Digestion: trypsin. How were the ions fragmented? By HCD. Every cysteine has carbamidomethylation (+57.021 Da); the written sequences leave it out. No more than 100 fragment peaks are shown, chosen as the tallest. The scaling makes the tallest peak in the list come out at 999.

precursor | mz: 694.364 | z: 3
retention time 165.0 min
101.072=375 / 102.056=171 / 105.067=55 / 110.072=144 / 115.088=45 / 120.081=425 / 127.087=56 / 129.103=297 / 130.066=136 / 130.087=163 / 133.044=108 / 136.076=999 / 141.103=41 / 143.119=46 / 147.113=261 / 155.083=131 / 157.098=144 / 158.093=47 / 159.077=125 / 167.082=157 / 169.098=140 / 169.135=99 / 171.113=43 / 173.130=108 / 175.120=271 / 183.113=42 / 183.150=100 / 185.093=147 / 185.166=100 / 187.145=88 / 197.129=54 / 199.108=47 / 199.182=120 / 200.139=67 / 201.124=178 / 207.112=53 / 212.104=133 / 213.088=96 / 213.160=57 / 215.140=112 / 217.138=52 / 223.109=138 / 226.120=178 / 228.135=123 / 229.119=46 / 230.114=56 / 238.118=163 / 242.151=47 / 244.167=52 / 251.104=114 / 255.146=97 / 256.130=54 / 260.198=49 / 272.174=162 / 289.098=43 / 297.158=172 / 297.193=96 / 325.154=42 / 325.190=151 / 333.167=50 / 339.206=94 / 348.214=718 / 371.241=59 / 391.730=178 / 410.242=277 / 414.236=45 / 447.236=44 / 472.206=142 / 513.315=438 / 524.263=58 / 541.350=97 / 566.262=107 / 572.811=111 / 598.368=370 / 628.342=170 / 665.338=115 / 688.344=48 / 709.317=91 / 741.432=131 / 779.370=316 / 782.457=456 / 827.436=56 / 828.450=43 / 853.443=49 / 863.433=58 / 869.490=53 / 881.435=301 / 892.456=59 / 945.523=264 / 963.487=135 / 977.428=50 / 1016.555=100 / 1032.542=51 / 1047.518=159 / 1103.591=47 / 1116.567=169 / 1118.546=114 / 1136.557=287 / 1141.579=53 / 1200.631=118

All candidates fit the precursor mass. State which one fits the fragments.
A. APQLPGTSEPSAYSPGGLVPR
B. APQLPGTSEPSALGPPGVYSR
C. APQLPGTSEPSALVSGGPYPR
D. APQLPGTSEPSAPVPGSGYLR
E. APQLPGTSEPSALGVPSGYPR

Answer: A

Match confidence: 0.99
Identified fragments: 136.076 -> imm. Y, 348.214 -> y(7)++, 782.457 -> y(8), 101.072 -> imm. Q, 598.368 -> y(6), 779.370 -> y(16)-NH3++, 881.435 -> b(9), 1136.557 -> b(12), 410.242 -> b(4), 175.120 -> y(1), 945.523 -> y(9), 226.120 -> internal PQ, 391.730 -> y(8)++, 297.158 -> b(3), 102.056 -> imm. E, 238.118 -> internal PGT-H2O, 272.174 -> y(2), 1047.518 -> b(11)-H2O, 167.082 -> internal PS-H2O, 325.190 -> internal PGGL, 185.093 -> internal PS, 157.098 -> internal PS-CO, 472.206 -> internal PGTSE, 169.098 -> b(2), 223.109 -> internal YS-CO, 212.104 -> internal PGG, 155.083 -> internal PG, 159.077 -> internal GT, 228.135 -> internal GGL, 1200.631 -> y(12), 665.338 -> y(13)++, 1118.546 -> b(12)-H2O, 251.104 -> internal YS, 1016.555 -> y(10), 185.166 -> internal LV-CO, 169.135 -> internal VP-CO, 255.146 -> y(2)-NH3, 541.350 -> y(5), 339.206 -> internal PQL, 371.241 -> y(3), 863.433 -> b(9)-H2O, 213.160 -> internal LV, 127.087 -> internal PG-CO, 256.130 -> internal PGT, 197.129 -> internal VP, 853.443 -> a(9), 158.093 -> y(1)-NH3, 242.151 -> internal QL, 1103.591 -> y(11), 143.119 -> internal GL-CO, 171.113 -> internal GL, 141.103 -> a(2)